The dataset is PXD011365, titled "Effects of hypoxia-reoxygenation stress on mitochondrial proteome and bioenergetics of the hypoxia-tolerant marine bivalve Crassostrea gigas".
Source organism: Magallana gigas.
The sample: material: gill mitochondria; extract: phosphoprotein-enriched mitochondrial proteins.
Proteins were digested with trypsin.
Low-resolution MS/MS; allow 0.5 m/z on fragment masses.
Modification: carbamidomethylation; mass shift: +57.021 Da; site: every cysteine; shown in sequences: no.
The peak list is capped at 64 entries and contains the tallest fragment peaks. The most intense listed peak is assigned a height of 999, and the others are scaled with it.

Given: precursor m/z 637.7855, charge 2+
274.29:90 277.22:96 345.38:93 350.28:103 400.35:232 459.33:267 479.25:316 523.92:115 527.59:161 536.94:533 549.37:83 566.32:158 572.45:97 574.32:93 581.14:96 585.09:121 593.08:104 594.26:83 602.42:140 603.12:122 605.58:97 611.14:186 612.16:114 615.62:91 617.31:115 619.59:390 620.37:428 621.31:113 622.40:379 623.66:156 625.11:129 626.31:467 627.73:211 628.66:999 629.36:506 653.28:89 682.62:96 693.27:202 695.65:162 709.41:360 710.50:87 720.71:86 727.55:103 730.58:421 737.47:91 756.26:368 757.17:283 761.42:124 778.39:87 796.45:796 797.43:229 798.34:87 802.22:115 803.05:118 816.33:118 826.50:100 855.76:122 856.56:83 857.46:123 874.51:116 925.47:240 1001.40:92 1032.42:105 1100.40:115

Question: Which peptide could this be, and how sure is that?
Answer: SDFESSYNAVR
Est. probability: 0.99
Alternatives: none found

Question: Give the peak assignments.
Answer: y2 = 274.29; y3 = 345.38; b3 = 350.28; y4 = 459.33; b4 = 479.25; y9++ = 536.94; b5 = 566.32; y5 = 622.40; precursor-H2O++ = 628.66; b6 = 653.28; y6 = 709.41; y6 M+1 = 710.50; y7-H2O = 778.39; y7 = 796.45; y7 M+1 = 797.43; b7 = 816.33; y8 = 925.47; b9 = 1001.40

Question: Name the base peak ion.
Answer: The signal at m/z 628.66 corresponds to precursor-H2O++, namely the whole peptide after loss of water.